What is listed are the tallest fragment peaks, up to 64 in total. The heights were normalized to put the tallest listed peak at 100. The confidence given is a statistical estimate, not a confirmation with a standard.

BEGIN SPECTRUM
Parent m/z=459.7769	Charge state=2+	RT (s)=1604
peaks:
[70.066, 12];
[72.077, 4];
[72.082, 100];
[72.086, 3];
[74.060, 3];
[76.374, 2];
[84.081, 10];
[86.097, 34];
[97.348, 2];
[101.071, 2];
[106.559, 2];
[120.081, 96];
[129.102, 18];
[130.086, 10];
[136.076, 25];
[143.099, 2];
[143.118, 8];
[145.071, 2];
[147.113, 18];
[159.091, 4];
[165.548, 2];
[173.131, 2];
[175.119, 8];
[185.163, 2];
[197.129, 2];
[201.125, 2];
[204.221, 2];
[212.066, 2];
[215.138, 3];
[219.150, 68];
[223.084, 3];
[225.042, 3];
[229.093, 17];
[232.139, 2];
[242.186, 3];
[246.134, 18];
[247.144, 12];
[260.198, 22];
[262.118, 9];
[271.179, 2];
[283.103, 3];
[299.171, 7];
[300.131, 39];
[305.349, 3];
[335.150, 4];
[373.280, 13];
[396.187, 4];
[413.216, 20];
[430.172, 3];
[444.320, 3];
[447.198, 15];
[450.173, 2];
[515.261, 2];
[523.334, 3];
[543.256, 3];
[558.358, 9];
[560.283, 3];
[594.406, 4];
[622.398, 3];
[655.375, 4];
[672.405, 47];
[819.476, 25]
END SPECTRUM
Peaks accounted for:
ion	m/z
Imm-V	72.082
Imm-K-NH3	84.081
Imm-L/I	86.097
Imm-F	120.081
y1-H2O	129.102
y1-NH3	130.086
y1	147.113
a2	219.150
int(NN)	229.093
y2-H2O	242.186
b2	247.144
y2	260.198
int(FN)	262.118
int(NAI)	299.171
int(NNA)	300.131
y3	373.280
int(NNAI)	413.216
y4	444.320
int(FNNA)	447.198
y5	558.358
y6-NH3	655.375
y6	672.405
y7	819.476
Ranked matches:
#1 VFNNAILK (99%)
Mods: none
Theoretical neutral mass: 917.5335 Da
Precursor error: +6.3 ppm
Cleavages seen: 7 of 7
Precursor neutral mass: 917.539 Da
Order taken from the database: none

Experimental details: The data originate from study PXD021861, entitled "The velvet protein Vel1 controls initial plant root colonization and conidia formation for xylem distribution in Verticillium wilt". The sample analysed here came from Verticillium dahliae JR2. Conditions of this sample: strain: JR2; material: vegetative mycelium; medium: potato dextrose medium; time: 72 h growth; extract: GFP-Trap affinity pull-down eluate. Enzyme used for proteolysis: trypsin. Instrument used: Q Exactive HF. Fragmentation used: HCD.